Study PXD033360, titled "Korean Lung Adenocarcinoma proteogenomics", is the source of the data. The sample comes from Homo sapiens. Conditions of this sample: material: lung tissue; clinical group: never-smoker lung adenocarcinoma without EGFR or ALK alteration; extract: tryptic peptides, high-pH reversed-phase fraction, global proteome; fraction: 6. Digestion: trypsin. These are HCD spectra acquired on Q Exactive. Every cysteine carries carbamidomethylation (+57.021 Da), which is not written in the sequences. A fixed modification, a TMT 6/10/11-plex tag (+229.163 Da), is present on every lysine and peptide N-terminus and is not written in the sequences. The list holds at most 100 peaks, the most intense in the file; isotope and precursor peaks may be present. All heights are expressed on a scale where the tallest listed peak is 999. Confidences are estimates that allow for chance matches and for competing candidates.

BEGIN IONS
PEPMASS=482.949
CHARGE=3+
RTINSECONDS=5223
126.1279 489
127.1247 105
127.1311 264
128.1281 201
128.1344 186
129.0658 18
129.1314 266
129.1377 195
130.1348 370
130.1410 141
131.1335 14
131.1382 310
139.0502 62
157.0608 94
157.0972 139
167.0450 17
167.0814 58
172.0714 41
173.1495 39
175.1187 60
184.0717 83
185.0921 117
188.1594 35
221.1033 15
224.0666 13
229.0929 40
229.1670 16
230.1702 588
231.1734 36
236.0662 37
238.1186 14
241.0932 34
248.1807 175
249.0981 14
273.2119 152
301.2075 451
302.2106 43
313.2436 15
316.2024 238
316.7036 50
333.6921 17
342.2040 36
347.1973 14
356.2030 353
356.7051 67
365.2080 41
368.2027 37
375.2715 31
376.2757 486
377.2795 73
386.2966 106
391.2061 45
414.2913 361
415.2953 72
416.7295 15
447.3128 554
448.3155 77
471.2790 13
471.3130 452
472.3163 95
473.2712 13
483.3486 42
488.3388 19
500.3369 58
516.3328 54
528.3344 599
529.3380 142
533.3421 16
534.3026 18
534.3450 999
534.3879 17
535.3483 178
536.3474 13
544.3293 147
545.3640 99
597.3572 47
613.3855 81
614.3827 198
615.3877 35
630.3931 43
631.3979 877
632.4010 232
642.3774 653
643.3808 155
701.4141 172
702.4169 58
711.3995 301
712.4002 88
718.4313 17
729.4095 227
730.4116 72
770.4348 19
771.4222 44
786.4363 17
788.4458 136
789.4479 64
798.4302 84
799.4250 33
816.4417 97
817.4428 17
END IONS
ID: ALGGNSSPSAK (99%)
Chemical formula: C56[13C]8H109N15[15N]2O20
Calculated monoisotopic mass: 1445.8244 Da
Bonds covered: 10 of 10
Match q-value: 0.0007
Species: Homo sapiens
Neutral mass: 1445.825 Da
Order not fixed by the main ion series: none
Fragment annotation:
ion	m/z
y3	534.3450
y4	631.3979
b5	642.3774
b4	528.3344
intact tag	230.1702
y2	447.3128
tag reporter	126.1279
y1	376.2757
b3	471.3130
b1	301.2075
tag reporter	130.1348
b2	414.2913
tag reporter	131.1382
b6-H2O	711.3995
tag reporter	129.1314
tag reporter	127.1311
y4²⁺	316.2024
y4 13C	632.4010
b6	729.4095
tag reporter	128.1281
a5	614.3827
tag reporter	129.1377
tag reporter	128.1344
y3 13C	535.3483
a6	701.4141
b5 13C	643.3808
a1	273.2119
b4 13C	529.3380
tag reporter	130.1410
internal-SP-CO	157.0972
a7	788.4458
internal-SP	185.0921
a2	386.2966
tag reporter	127.1247
b7	816.4417
b3 13C	472.3163
b6-H2O 13C	712.4002
b7-H2O	798.4302
y4-H2O	613.3855
y2 13C	448.3155
y1 13C	377.2795
b2 13C	415.2953
b6 13C	730.4116
a7 13C	789.4479
internal-SP-H2O	167.0814
a6 13C	702.4169
a4	500.3369
y3-H2O	516.3328
y4²⁺ 13C	316.7036
b1 13C	302.2106
internal-GN	172.0714
internal-GGN	229.0929
intact tag 13C	231.1734
a5 13C	615.3877
b7 13C	817.4428
y5	718.4313
tag reporter	131.1335
y3 13C2	536.3474